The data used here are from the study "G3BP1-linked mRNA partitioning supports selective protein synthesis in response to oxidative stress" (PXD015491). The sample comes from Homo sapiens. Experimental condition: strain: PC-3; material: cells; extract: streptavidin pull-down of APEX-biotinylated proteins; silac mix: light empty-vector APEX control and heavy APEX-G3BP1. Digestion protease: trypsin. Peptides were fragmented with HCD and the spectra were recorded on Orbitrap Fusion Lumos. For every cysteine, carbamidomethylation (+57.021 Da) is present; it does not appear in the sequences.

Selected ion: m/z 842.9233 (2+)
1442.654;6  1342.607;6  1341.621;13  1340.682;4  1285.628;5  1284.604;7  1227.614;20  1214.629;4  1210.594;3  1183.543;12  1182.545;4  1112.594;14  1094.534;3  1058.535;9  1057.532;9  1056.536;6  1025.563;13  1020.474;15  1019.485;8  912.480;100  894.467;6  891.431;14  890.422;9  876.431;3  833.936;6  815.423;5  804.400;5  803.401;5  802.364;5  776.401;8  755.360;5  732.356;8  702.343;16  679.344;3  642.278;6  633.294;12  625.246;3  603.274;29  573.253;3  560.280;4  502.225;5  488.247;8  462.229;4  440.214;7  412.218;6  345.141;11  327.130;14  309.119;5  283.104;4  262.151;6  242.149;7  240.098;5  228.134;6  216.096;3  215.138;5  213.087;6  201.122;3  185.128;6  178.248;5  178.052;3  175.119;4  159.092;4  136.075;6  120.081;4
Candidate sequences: {"ETNLDSLPLVDTH[Oxidation]SK": 0.65, "other": 0.35}
Precursor neutral mass: 1683.832 Da
Explained peaks:
y4 488.247
y5 +D 603.274
y6 +V 702.343
y7 +L 815.423
y8 +P 912.480
y9 +L 1025.563
y10 +S 1112.594
y11 +D 1227.614
b3 +ETN 345.141
b5 +LD 573.253
y8-H2O 894.467
y11-NH3 1210.594
b2-H2O 213.087
b3-H2O 327.130
b4-H2O 440.214
b6-H2O 642.278
b7-H2O 755.360
int. SL 201.122
int. TN 216.096
int. NL 228.134
int. PLVDTH[Oxidation] 679.344